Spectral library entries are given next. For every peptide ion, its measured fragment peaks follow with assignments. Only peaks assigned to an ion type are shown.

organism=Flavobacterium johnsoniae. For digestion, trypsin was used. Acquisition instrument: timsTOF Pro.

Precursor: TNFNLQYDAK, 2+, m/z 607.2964
[
216.099 = 14 b2
218.151 = 8 y2
333.177 = 20 y3
346.140 = 10 b3-NH3
356.192 = 4 internal NLQ
363.170 = 7 b3
460.184 = 7 b4-NH3
491.245 = 5 y8-NH3^2
496.241 = 67 y4
499.750 = 6 y8^2
573.262 = 10 b5-NH3
590.289 = 8 b5
598.294 = 7 prec-H2O^2
598.778 = 9 prec-NH3^2
624.298 = 73 y5
737.383 = 61 y6
851.427 = 100 y7
881.411 = 7 b7
981.477 = 12 y8-NH3
998.496 = 68 y8
]
ID confidence: high